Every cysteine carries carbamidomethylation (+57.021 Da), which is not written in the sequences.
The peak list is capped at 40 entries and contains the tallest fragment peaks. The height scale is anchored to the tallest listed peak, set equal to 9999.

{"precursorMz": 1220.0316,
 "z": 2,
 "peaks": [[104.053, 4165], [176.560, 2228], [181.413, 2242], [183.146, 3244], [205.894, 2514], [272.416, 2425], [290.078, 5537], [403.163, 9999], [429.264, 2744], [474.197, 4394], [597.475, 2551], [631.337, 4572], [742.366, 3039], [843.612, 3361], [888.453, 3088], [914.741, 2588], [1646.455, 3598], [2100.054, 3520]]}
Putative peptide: [Carbamyl]-DMLAQCESNMSELQQLQNEK
Estimated probability: 0.40
Precursor neutral mass: 2438.049 Da
Assigned peaks:
y5	631.337
b2	290.078
b3	403.163
b4	474.197
y6-NH3	742.366
Imm-M	104.053

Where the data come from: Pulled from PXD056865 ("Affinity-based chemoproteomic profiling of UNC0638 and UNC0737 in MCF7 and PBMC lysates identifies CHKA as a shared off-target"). Source organism: Homo sapiens. Affinity-based chemoproteomics was used to find protein targets of the G9a/GLP inhibitor UNC0638 and its inactive control UNC0737. A biotinylated UNC0638 analogue on streptavidin beads enriched binders from MCF7 or PBMC lysates pre-incubated with DMSO, UNC0638 or UNC0737 as competitors. The sample: strain: peripheral blood mononuclear cells; material: whole cell lysate; extract: affinity pull-down on immobilised UNC0965 (biotinylated UNC0638). Digestion enzyme: trypsin. The mass spectrometer was Q Exactive. Where isotope peaks gave a fragment's charge, it was converted to its singly charged m/z.